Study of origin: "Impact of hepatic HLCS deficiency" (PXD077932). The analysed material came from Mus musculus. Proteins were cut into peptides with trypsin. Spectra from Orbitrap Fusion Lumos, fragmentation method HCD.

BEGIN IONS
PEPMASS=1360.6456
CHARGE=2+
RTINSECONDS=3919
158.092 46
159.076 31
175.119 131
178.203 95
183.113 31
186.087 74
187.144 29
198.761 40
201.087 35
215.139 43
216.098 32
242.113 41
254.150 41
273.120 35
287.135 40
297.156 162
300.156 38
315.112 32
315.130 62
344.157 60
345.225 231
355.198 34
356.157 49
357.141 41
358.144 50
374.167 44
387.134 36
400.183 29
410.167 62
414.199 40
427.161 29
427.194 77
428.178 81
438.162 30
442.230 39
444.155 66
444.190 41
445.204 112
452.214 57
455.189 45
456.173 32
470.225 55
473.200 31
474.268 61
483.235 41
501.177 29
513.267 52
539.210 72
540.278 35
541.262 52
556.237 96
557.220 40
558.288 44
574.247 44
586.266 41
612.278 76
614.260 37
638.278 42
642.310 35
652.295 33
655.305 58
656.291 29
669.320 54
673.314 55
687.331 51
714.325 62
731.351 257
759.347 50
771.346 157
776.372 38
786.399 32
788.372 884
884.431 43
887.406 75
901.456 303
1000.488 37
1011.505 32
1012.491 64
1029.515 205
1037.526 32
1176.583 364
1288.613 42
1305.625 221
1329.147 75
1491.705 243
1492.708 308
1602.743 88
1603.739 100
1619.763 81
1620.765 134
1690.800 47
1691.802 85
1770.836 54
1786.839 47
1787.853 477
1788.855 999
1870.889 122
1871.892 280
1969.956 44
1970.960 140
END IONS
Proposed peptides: {"ITGTNAEVM[+15.9949]PAQWEFQIGPC[+57.0215]EGIR": "99%"}
Mods: oxidation on M9 and carbamidomethylation on C20
Calculated monoisotopic mass: 2719.2734 Da
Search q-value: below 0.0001
From protein: Glutamine synthetase (Glul, P15105)
Location: 190-213
Protein's organism: Mus musculus
Residues the ladder does not order: I1-T2, G3-A6, P19-C20, G22-I23
Matched peaks: y1 175.12, y3 345.23, y4 474.27, y6 731.35, y7 788.37, y8 901.46, y9 1029.52, y10 1176.58, y11 1305.63, y12 1491.71, y13 1619.76, y14 1690.80, y15 1787.85, b2 215.14, b6 558.29, b7 687.33, b8 786.40, y1-NH3 158.09, y6-NH3 714.33, y7-NH3 771.35, y8-NH3 884.43, y9-H2O 1011.51, y13-NH3 1602.74, y15-NH3 1770.84, y16-CH4SO 1870.89, y17-CH4SO 1969.96, b3-H2O 254.15, b4-H2O 355.20, b5-NH3 470.23, b6-H2O 540.28, b6-NH3 541.26, b7-H2O 669.32, b11-CH4SO 1037.53, a2 187.14, int(TG) 159.08, int(NA) 186.09, int(AE) 201.09, int(TN) 216.10, int(GTN) 273.12, int(TNA) 287.14, int(PAQ) 297.16, int(AEV) 300.16, int(GPC[+57.0215]) 315.11, int(NAE) 315.13, int(GTNA) 344.16, int(TGTN) 374.17, int(PC[+57.0215]E) 387.13, int(NAEV) 414.20, int(GPC[+57.0215]E) 444.16, int(QWE) 444.19, int(PAQW) 483.24, int(PAQWE) 612.28, int(PAQWEF) 759.35, y12 iso1 1492.71, y13-NH3 iso1 1603.74, y13 iso1 1620.77, y14 iso1 1691.80, y15 iso1 1788.86